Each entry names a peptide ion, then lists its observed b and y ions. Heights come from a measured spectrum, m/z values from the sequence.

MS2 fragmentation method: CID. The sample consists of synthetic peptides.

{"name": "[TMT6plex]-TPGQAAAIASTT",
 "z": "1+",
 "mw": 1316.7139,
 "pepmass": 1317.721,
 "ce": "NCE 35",
 "peakList": [[485.292, 2, "b3"], [613.351, 12, "b4"], [634.341, 1, "y7"], [684.388, 19, "b5"], [755.425, 34, "b6"], [826.462, 65, "b7"], [833.436, 2, "y9"], [939.546, 100, "b8"], [987.511, 41, "y11"], [1010.583, 70, "b9"], [1097.615, 38, "b10"], [1198.663, 25, "b11"]]}

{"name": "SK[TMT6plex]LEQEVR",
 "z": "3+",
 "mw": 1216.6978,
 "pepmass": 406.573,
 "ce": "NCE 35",
 "peakList": [[175.119, 24, "y1"], [202.119, 1, "y3 2+"], [223.152, 6, "b2 2+"], [266.148, 11, "y4 2+"], [274.187, 39, "y2"], [279.694, 10, "b3 2+"], [330.669, 28, "y5 2+"], [344.216, 58, "b4 2+"], [387.211, 66, "y6 2+"], [403.230, 1, "y3"], [445.297, 75, "b2"], [472.766, 21, "b6 2+"], [522.300, 18, "b7 2+"], [531.289, 100, "y4"], [558.381, 35, "b3"], [565.840, 3, "y7 2+"], [660.331, 19, "y5"], [687.424, 7, "b4"], [773.415, 3, "y6"]]}

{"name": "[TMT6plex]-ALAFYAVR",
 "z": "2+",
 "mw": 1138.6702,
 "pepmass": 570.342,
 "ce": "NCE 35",
 "peakList": [[175.119, 28, "y1"], [274.187, 6, "y2"], [301.207, 41, "b1"], [328.182, 5, "y5 2+"], [345.224, 6, "y3"], [414.291, 32, "b2"], [485.328, 26, "b3"], [508.288, 8, "y4"], [632.397, 61, "b4"], [655.356, 18, "y5"], [726.393, 43, "y6"], [795.460, 58, "b5"], [839.477, 46, "y7"], [866.497, 100, "b6"], [965.566, 44, "b7"]]}

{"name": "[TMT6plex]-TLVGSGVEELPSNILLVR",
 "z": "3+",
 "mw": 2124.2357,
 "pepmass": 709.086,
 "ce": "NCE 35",
 "peakList": [[274.187, 4, "y2"], [387.271, 13, "y3"], [444.302, 2, "b2"], [456.287, 24, "y8 2+"], [500.355, 8, "y4"], [512.829, 3, "y9 2+"], [543.370, 15, "b3"], [577.351, 2, "y10 2+"], [600.392, 2, "b4"], [613.440, 3, "y5"], [641.872, 8, "y11 2+"], [687.424, 8, "b5"], [691.406, 8, "y12 2+"], [727.482, 3, "y6"], [744.445, 8, "b6"], [814.515, 7, "y7"], [843.514, 17, "b7"], [911.567, 100, "y8"], [972.556, 4, "b8"], [1024.651, 5, "y9"], [1101.599, 23, "b9"], [1153.694, 2, "y10"], [1214.683, 12, "b10"]]}

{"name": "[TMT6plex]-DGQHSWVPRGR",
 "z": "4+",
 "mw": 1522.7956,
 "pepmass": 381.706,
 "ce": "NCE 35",
 "peakList": [[130.085, 3, "y3 3+"], [175.119, 1, "y1"], [232.140, 3, "y2"], [243.151, 7, "y4 2+"], [292.685, 7, "y5 2+"], [332.182, 68, "y8 3+"], [334.172, 35, "b4 2+"], [345.197, 59, "b1"], [385.725, 11, "y6 2+"], [388.242, 51, "y3"], [393.876, 65, "y10 3+"], [402.219, 11, "b2"], [429.241, 100, "y7 2+"], [431.561, 3, "b9 3+"], [450.569, 10, "b10 3+"], [470.727, 3, "b6 2+"], [485.294, 8, "y4"], [497.770, 49, "y8 2+"], [530.277, 55, "b3"]]}

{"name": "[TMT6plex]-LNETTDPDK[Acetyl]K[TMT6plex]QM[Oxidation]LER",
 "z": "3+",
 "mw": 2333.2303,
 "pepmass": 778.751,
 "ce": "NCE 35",
 "peakList": [[343.254, 1, "b1"], [457.297, 1, "b2"], [586.340, 2, "b3"], [610.355, 21, "y7 2+"], [716.395, 100, "y9 2+"], [821.956, 2, "b10 2+"], [885.986, 2, "b11 2+"], [903.462, 71, "b6"], [996.499, 1, "y14 2+"], [1049.598, 2, "y6"], [1080.567, 5, "b14 2+"], [1115.542, 7, "b8"]]}

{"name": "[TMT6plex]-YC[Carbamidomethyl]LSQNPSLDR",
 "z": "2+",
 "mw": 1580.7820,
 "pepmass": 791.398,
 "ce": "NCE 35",
 "peakList": [[290.146, 2, "y2"], [393.234, 24, "b1"], [403.230, 4, "y3"], [490.262, 5, "y4"], [515.270, 2, "y9 2+"], [553.264, 39, "b2"], [587.315, 41, "y5"], [666.348, 33, "b3"], [701.358, 23, "y6"], [753.380, 29, "b4"], [829.416, 9, "y7"], [881.439, 38, "b5"], [916.448, 47, "y8"], [995.482, 100, "b6"], [1029.532, 21, "y9"], [1092.535, 3, "b7"], [1179.567, 9, "b8"], [1189.563, 50, "y10"], [1292.651, 8, "b9"], [1407.678, 70, "b10"]]}

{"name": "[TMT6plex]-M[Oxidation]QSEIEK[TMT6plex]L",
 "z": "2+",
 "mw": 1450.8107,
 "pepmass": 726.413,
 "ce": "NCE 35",
 "peakList": [[377.206, 15, "b1"], [489.360, 89, "y2"], [505.264, 9, "b2"], [592.296, 13, "b3"], [618.402, 35, "y3"], [660.865, 100, "b7 2+"], [731.486, 41, "y4"], [834.423, 13, "b5"], [860.529, 15, "y5"], [947.561, 35, "y6"], [963.465, 50, "b6"], [1075.620, 37, "y7"]]}